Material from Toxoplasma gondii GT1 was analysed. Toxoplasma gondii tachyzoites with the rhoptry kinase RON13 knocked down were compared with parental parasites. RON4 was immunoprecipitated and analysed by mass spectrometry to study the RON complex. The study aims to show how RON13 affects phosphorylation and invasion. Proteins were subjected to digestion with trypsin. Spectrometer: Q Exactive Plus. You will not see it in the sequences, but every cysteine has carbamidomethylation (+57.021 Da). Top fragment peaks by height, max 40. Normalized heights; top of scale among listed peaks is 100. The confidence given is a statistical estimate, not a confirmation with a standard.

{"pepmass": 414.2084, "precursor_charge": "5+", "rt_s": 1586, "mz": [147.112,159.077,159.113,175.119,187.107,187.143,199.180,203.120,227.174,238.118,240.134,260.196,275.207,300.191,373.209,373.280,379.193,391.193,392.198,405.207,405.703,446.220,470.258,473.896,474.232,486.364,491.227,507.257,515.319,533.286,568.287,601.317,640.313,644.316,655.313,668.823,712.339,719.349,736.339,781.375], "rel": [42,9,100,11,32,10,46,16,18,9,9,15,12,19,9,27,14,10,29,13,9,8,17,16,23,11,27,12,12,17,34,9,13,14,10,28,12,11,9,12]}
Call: SVIIGCTGGSPEKHHCTVK - 0.99
Modified residues: only the fixed ones
Monoisotopic mass: 2066.0037 Da
Mass error: +0.9 ppm
Matched intensity: 56%
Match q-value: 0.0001
Measured neutral mass: 2066.006 Da
Assignments: 147.112 y1+, 159.077 internal TG, 159.113 a2+, 187.107 b2+, 199.180 internal II-CO, 227.174 internal II, 300.191 b3+, 379.193 y9+++, 391.193 y6++, 446.220 y12+++, 507.257 y4+, 568.287 y9++, 640.313 y11++, 644.316 y5+, 668.823 y12++, 719.349 y13++, 781.375 y6+